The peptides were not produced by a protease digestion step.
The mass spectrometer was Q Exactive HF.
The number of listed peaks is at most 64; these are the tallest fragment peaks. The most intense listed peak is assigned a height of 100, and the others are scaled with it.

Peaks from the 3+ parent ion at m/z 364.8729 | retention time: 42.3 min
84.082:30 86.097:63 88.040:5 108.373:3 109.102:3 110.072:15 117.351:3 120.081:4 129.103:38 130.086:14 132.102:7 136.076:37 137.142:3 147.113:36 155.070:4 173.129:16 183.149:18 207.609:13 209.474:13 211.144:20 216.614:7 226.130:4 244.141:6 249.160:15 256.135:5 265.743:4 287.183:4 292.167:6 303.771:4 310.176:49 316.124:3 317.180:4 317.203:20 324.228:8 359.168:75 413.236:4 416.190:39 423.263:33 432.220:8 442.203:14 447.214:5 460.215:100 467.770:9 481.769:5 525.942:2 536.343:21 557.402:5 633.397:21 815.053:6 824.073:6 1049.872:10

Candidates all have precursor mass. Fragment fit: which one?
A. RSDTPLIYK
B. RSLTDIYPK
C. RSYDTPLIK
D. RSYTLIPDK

RSDTPLIYK, listed as A. The b and y ion matches total 9 for A, 2 for B, 2 for C and 2 for D.

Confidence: confident, 99%
Peak identities: imm(K-NH3) = 84.082; imm(L/I) = 86.097; imm(D) = 88.040; y1-H2O = 129.103; y1-NH3 = 130.086; imm(Y) = 136.076; y1 = 147.113; int. PL-CO = 183.149; int. PL = 211.144; b2-H2O = 226.130; b2 = 244.141; y2-H2O = 292.167; y2 = 310.176; y5++ = 317.203; int. PLI = 324.228; b3 = 359.168; y3 = 423.263; a4 = 432.220; b4-H2O = 442.203; b4 = 460.215; y4 = 536.343; y5 = 633.397